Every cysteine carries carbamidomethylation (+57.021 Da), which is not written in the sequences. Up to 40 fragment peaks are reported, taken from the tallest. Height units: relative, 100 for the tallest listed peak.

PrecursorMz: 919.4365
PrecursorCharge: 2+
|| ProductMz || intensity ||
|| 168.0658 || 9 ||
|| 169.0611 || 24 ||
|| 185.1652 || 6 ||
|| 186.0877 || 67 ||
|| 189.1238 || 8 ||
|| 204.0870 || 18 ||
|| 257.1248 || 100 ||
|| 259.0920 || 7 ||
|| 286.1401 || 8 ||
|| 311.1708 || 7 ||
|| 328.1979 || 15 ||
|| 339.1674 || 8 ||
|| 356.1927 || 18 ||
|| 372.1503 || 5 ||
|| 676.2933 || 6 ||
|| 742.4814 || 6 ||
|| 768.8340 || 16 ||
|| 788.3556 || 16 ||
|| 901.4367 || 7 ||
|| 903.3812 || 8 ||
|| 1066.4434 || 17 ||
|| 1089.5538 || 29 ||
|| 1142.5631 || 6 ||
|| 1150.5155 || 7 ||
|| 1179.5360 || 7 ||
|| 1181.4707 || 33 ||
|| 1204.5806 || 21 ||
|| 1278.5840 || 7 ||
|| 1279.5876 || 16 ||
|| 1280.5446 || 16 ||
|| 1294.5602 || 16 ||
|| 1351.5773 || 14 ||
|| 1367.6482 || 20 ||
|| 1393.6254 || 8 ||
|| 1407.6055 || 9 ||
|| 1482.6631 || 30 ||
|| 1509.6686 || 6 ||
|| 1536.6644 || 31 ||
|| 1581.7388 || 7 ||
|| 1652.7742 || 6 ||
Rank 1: GQAVDYDGSRTQEEIVA
ID confidence: high, 99%
Formula: C76H120N22O31; Theoretical neutral mass: 1836.8490 Da; Error: +5.1 ppm; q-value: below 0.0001; Precursor neutral mass: 1836.858 Da
Peaks accounted for:
b2-NH3	169.0611
b2	186.0877
y2	189.1238
b3	257.1248
int(EE)	259.0920
int(AVD)	286.1401
a4	328.1979
b4-NH3	339.1674
b4	356.1927
b14(2+)	768.8340
y10	1089.5538
b11	1150.5155
y11	1204.5806
b12	1278.5840
y12	1367.6482
b13	1407.6055
y13	1482.6631
b14	1536.6644
y14	1581.7388
y15	1652.7742

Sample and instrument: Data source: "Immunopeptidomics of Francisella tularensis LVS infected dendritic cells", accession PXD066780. A protease was not used on the sample before the peptides were measured. MS/MS acquired on Q Exactive.